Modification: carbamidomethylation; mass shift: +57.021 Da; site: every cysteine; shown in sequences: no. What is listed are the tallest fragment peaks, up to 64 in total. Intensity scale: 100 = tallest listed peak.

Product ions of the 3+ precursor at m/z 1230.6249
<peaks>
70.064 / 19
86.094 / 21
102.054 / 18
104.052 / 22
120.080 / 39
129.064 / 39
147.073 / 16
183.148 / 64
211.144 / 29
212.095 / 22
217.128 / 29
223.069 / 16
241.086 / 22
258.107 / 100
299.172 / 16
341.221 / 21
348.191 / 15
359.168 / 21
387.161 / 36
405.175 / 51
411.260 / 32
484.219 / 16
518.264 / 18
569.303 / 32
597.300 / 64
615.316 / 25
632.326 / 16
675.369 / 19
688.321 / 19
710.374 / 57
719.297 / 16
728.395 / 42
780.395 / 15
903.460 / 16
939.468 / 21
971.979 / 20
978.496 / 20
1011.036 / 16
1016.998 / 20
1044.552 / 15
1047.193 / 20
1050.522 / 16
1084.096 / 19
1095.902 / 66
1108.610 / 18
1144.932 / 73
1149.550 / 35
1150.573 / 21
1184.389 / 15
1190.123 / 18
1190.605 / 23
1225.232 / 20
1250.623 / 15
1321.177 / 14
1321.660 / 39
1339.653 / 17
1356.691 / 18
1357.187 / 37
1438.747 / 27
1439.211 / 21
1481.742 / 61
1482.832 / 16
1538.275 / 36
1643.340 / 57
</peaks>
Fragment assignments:
ion	m/z
P immonium	70.064
L/I immonium	86.094
a1+	102.054
F immonium	120.080
internal AG	129.064
internal PI-CO	183.148
internal PI	211.144
b2-NH3+	241.086
b2+	258.107
b3-H2O+	387.161
b3+	405.175
internal PIIS	411.260
b4-H2O+	484.219
y9++	518.264
b5-H2O+	597.300
b5+	615.316
y6+	710.374
b6+	728.395
y15-H2O++	780.395
b8+	978.496
y21++	1044.552
y31+++	1095.902
y22++	1108.610
y23++	1190.123
y12+	1250.623
y25++	1321.177
y26++	1356.691
y26++ isotope	1357.187
y28++	1481.742
y29++	1538.275
y31++	1643.340
Peptide: EQFPIISYADFYQLAGVVAVEVTGGPEVPFHPGR [good, 90%]
PTMs: none
Chemical formula: C173H253N41O49
Calculated mass: 3688.8566 Da
Precursor mass error: -1.0 ppm
Share of listed intensity explained: 60%
Cleavages seen: 12 of 33
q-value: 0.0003
Protein: L-ascorbate peroxidase (APX, A0A2P1EDR3)
Location: 86-119
Neutral mass: 3688.853 Da

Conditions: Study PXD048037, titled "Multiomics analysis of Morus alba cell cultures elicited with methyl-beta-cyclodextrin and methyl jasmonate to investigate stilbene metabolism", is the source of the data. Species of origin: Morus alba. Sample details: material: suspension culture cells; extract: total protein, phenol extraction, tryptic digest. Proteolysis: trypsin. Instrument: 6550 iFunnel Q-TOF LC/MS, CID.